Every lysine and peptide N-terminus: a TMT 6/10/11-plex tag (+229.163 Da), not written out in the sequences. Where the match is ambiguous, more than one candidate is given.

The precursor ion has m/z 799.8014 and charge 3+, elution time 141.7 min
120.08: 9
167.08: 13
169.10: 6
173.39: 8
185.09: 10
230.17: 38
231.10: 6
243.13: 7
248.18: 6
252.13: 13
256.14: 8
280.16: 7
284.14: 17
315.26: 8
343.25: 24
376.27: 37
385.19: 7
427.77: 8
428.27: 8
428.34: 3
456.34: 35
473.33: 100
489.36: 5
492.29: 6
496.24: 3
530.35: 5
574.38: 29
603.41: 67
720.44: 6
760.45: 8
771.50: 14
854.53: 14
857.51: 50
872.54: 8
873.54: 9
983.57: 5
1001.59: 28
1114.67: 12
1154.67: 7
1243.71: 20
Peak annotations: 376.27 -> y_1 +K; 473.33 -> y_2 +P; 574.38 -> y_3 +T; 760.45 -> y_4 +W; 857.51 -> y_5 +P; 1154.67 -> y_8 +PSI; 343.25 -> b_1 +L; 456.34 -> b_2 +I; 603.41 -> b_3 +F; 771.50 -> b_5 +PA; 872.54 -> b_6 +T; 1001.59 -> b_7 +E; 1114.67 -> b_8 +L; 1243.71 -> b_9 +E; 854.53 -> b_6-18; 983.57 -> b_7-18; 315.26 -> a_1; 428.34 -> a_2; 167.08 -> int. PS-18; 169.10 -> int. PA; 185.09 -> int. PS; 231.10 -> int. TE; 243.13 -> int. EL; 256.14 -> int. PW-28; 284.14 -> int. PW; 385.19 -> int. PWT; 120.08 -> imm. F; 230.17 -> tag ion; 873.54 -> b_6 isotope
First choice: LIFPATELEPSIPWTPK - 0.99
Modifications: only the fixed ones
Elemental formula: C110[13C]8H183N21[15N]2O29
Precursor mass error: +2.6 ppm
Intensity explained: 89%
Bonds covered: 13 of 16
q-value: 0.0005
Taxon: Drosophila melanogaster
Residues the ladder does not order: P4-A5, P10-I12

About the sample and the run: The sample was prepared from Drosophila melanogaster. The sample: run type: fraction series; strain: w1118; material: thorax (skeletal muscle), male; mixed conditions: age 1 week and 8 weeks; fraction: 10. The protease used was trypsin. The instrument was Orbitrap Fusion, and the fragmentation method was HCD.